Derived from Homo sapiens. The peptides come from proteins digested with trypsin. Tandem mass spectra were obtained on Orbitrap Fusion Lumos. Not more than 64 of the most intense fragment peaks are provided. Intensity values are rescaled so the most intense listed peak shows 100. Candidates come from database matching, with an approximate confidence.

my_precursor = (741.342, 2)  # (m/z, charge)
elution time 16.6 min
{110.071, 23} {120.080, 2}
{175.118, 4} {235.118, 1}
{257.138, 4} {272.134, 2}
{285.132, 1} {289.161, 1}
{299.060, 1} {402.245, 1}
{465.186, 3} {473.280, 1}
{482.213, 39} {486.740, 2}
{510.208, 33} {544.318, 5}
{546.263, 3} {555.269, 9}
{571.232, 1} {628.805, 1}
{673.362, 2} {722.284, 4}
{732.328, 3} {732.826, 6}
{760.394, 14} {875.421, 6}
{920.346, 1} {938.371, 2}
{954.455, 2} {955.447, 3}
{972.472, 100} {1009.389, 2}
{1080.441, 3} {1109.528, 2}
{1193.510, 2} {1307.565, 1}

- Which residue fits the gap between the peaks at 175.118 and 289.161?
  Spacing 114.043 -> asparagine (N), residue mass 114.043.

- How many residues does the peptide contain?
  13 amino acid residues.

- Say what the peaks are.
  immonium H (110.071), immonium F (120.080), y1 (175.118), int. HP (235.118), int. FH-CO (257.138), y2-NH3 (272.134), int. FH (285.132), y2 (289.161), y3 (402.245), y4 (473.280), a4 (482.213), y9²⁺ (486.740), b4 (510.208), y5 (544.318), y10-H2O²⁺ (546.263), y10²⁺ (555.269), int. PDSEAA (571.232), y11²⁺ (628.805), y6 (673.362), b6 (722.284), parent-H2O²⁺ (732.328), parent-NH3²⁺ (732.826), y7 (760.394), y8 (875.421), b8-H2O (920.346), y9-H2O (954.455), y9-NH3 (955.447), y9 (972.472), b10 (1080.441), y10 (1109.528), b11 (1193.510), b12 (1307.565)

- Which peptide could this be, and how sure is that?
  {"[Gln->pyro-Glu]-QNFHPDSEAAINR": "99%"}

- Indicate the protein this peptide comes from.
  Ferritin, mitochondrial (FTMT, Q8N4E7), residues 70 to 82.

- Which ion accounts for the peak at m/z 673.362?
  The peak at m/z 673.362 is the ion y6, which here means the last 6 residues (EAAINR), charge 1+.

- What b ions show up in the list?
  b4, b6, b10, b11 and b12.

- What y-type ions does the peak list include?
  y1, y2, y3, y4, y5, y6, y7, y8, y9, y10 and y11.